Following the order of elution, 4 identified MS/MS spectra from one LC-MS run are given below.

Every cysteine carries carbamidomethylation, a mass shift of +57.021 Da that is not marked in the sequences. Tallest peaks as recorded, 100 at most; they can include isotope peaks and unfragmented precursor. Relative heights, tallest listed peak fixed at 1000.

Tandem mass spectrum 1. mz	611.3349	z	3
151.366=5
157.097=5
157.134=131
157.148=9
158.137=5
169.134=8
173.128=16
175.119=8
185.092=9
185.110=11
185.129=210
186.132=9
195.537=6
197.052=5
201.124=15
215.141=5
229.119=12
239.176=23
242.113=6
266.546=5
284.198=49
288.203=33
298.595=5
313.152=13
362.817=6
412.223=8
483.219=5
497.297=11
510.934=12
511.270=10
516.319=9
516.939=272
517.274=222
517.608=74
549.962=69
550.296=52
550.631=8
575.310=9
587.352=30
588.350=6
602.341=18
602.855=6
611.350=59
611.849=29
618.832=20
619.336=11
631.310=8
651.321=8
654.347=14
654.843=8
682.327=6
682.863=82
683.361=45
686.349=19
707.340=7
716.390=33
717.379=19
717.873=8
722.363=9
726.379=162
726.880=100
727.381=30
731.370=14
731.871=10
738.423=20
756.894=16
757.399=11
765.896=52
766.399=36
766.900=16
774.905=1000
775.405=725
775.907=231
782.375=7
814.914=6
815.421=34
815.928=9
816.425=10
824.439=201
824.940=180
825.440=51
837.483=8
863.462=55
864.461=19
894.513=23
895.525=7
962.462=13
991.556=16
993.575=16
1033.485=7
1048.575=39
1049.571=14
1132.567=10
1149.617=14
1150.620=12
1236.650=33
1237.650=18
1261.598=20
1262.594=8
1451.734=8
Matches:
- AIVPSGASTGKFEAVELR: 0.99
Peak identities:
- 175.12: y1+
- 288.20: y2+
- 516.32: y4+
- 587.35: y5+
- 716.39: y6+
- 863.46: y7+
- 991.56: y8+
- 1048.58: y9+
- 1149.62: y10+
- 575.31: y10++
- 1236.65: y11+
- 618.83: y11++
- 654.35: y12++
- 682.86: y13++
- 1451.73: y14+
- 726.38: y14++
- 774.91: y15++
- 516.94: y15+++
- 824.44: y16++
- 549.96: y16+++
- 185.13: b2+
- 284.20: b3+
- 717.38: y14-H2O++
- 765.90: y15-H2O++
- 157.13: a2+
- 157.10: int PS-CO
- 185.09: int PS
- 201.12: int VE-CO
- 229.12: int VE
- 242.11: int PSG
- 313.15: int PSGA
- 158.14: a2+ 13C
- 186.13: b2+ 13C
- 517.27: y15+++ 13C
- 517.61: y15+++ 13C2
- 550.30: y16+++ 13C
- 550.63: y16+++ 13C2
- 588.35: y5+ 13C
- 619.34: y11++ 13C
- 654.84: y12++ 13C
- 683.36: y13++ 13C
- 726.88: y14++ 13C
- 727.38: y14++ 13C2
- 766.40: y15-H2O++ 13C
- 766.90: y15-H2O++ 13C2
- 775.41: y15++ 13C
- 775.91: y15++ 13C2
- 824.94: y16++ 13C
- 825.44: y16++ 13C2
- 864.46: y7+ 13C
- 1049.57: y9+ 13C
- 1150.62: y10+ 13C
- 1237.65: y11+ 13C

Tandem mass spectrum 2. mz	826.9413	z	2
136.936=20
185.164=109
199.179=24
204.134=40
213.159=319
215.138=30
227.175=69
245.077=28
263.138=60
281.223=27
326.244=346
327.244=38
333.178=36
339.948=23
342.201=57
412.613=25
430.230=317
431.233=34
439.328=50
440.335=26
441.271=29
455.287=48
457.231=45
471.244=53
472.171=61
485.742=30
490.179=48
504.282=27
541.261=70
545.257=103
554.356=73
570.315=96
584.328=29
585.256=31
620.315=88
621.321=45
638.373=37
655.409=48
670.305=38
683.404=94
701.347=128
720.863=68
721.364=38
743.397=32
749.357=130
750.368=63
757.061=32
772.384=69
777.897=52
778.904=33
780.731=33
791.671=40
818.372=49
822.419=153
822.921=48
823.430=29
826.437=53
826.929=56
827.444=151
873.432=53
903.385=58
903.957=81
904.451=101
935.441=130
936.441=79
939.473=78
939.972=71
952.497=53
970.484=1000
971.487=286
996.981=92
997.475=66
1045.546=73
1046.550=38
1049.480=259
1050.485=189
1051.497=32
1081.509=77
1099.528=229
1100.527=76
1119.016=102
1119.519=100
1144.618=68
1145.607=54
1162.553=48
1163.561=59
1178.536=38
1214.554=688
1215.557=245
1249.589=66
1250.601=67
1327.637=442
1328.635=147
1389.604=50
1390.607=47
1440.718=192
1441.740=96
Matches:
- VLLLDEPTAGVDPEGK: 0.99
Peak identities:
- 204.13: y2+
- 333.18: y3+
- 430.23: y4+
- 545.26: y5+
- 701.35: y7+
- 772.38: y8+
- 873.43: y9+
- 970.48: y10+
- 485.74: y10++
- 1099.53: y11+
- 1214.55: y12+
- 1327.64: y13+
- 1440.72: y14+
- 720.86: y14++
- 213.16: b2+
- 326.24: b3+
- 439.33: b4+
- 554.36: b5+
- 683.40: b6+
- 1081.51: y11-H2O+
- 541.26: y11-H2O++
- 185.16: a2+
- 199.18: int LL-CO
- 227.18: int LL
- 245.08: int DE
- 342.20: int LLD
- 455.29: int LLLD
- 471.24: int LLDE
- 327.24: b3+ 13C
- 431.23: y4+ 13C
- 440.34: b4+ 13C
- 721.36: y14++ 13C
- 971.49: y10+ 13C
- 1100.53: y11+ 13C
- 1215.56: y12+ 13C
- 1328.64: y13+ 13C

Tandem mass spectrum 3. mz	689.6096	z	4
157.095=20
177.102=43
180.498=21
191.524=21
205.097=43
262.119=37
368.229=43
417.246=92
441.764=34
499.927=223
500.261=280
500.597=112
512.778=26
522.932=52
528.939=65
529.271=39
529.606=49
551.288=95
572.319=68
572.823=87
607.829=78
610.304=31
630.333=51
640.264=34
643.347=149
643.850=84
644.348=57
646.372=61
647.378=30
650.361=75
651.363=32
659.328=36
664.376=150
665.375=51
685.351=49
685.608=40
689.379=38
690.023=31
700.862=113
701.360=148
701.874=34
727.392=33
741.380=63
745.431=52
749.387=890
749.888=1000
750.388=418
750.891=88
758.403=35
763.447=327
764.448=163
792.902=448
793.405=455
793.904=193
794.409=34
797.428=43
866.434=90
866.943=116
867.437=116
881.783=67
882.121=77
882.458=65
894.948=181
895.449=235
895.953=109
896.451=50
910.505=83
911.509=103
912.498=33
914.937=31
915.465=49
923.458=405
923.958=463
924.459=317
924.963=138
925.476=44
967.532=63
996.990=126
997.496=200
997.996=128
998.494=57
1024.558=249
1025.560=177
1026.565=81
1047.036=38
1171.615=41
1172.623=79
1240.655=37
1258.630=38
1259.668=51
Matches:
- IGAVHSVVFGGFSPDALADRINDAQAK: 0.90
Peak identities:
- 417.25: y4+
- 551.29: y10++
- 607.83: y11++
- 643.35: y12++
- 700.86: y13++
- 749.39: y14++
- 499.93: y14+++
- 792.90: y15++
- 528.94: y15+++
- 866.43: y16++
- 894.95: y17++
- 923.46: y18++
- 996.99: y19++
- 664.38: b7+
- 763.45: b8+
- 910.51: b9+
- 967.53: b10+
- 1024.56: b11+
- 512.78: b11++
- 1171.62: b12+
- 741.38: y7-H2O+
- 914.94: y18-NH3++
- 646.37: b7-H2O+
- 745.43: b8-H2O+
- 1240.66: b13-H2O+
- 1047.04: b21-NH3++
- 685.35: precursor-NH3++++
- 177.10: int FG-CO
- 205.10: int FG
- 262.12: int FGG
- 500.26: y14+++ 13C
- 500.60: y14+++ 13C2
- 529.27: y15+++ 13C
- 529.61: y15+++ 13C2
- 643.85: y12++ 13C
- 644.35: y12++ 13C2
- 647.38: b7-H2O+ 13C
- 665.38: b7+ 13C
- 685.61: precursor-NH3++++ 13C
- 701.36: y13++ 13C
- 749.89: y14++ 13C
- 750.39: y14++ 13C2
- 750.89: y14++ 13C3
- 764.45: b8+ 13C
- 793.41: y15++ 13C
- 793.90: y15++ 13C2
- 794.41: y15++ 13C3
- 866.94: y16++ 13C
- 867.44: y16++ 13C2
- 895.45: y17++ 13C
- 895.95: y17++ 13C2
- 896.45: y17++ 13C3
- 923.96: y18++ 13C
- 924.46: y18++ 13C2
- 924.96: y18++ 13C3
- 997.50: y19++ 13C
- 998.00: y19++ 13C2
- 998.49: y19++ 13C3
- 1025.56: b11+ 13C
- 1026.57: b11+ 13C2

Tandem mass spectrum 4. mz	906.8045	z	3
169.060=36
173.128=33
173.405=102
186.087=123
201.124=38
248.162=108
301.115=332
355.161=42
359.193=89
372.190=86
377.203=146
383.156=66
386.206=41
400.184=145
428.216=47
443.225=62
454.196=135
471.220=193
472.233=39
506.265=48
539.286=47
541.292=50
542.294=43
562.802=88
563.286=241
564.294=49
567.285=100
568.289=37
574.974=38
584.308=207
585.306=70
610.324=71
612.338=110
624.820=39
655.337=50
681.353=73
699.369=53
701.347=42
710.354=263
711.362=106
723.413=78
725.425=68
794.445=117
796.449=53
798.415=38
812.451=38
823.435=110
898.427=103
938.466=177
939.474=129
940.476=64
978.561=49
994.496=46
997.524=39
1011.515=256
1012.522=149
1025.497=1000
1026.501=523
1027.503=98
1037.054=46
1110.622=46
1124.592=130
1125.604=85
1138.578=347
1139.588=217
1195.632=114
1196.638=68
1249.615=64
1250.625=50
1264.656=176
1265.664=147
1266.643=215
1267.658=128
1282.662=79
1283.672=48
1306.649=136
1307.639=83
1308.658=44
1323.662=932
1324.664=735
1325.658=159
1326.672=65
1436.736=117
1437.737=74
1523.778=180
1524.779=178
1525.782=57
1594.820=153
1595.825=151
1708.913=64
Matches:
- ANDVAIADQLLASIGQISDIFWETK: 0.99
Peak identities:
- 248.16: y2+
- 377.20: y3+
- 563.29: y4+
- 710.35: y5+
- 823.44: y6+
- 938.47: y7+
- 1025.50: y8+
- 1138.58: y9+
- 1266.64: y10+
- 1323.66: y11+
- 1436.74: y12+
- 1523.78: y13+
- 1594.82: y14+
- 186.09: b2+
- 301.12: b3+
- 400.18: b4+
- 471.22: b5+
- 584.31: b6+
- 655.34: b7+
- 898.43: b9+
- 1011.52: b10+
- 1124.59: b11+
- 1195.63: b12+
- 1282.66: b13+
- 359.19: y3-H2O+
- 1249.62: y10-NH3+
- 624.82: y10-H2O++
- 1306.65: y11-NH3+
- 169.06: b2-NH3+
- 383.16: b4-NH3+
- 454.20: b5-NH3+
- 567.29: b6-NH3+
- 994.50: b10-NH3+
- 1264.66: b13-H2O+
- 372.19: a4+
- 443.23: a5+
- 173.13: int SI-CO
- 201.12: int SI
- 386.21: int SIGQ
- 428.22: int IADQ
- 564.29: y4+ 13C
- 568.29: b6-NH3+ 13C
- 585.31: b6+ 13C
- 711.36: y5+ 13C
- 939.47: y7+ 13C
- 940.48: y7+ 13C2
- 1012.52: b10+ 13C
- 1026.50: y8+ 13C
- 1027.50: y8+ 13C2
- 1125.60: b11+ 13C
- 1139.59: y9+ 13C
- 1196.64: b12+ 13C
- 1250.63: y10-NH3+ 13C
- 1265.66: b13-H2O+ 13C
- 1267.66: y10+ 13C
- 1283.67: b13+ 13C
- 1324.66: y11+ 13C
- 1325.66: y11+ 13C2
- 1326.67: y11+ 13C3
- 1437.74: y12+ 13C
- 1524.78: y13+ 13C
- 1525.78: y13+ 13C2
- 1595.83: y14+ 13C

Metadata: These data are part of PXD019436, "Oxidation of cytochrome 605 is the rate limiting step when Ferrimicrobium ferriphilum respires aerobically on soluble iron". The sample material stems from Ferrimicrobium acidiphilum DSM 19497. Conditions of this sample: strain: DSM 19497; material: cells. Protease used: trypsin. Acquisition: HCD on Orbitrap Fusion.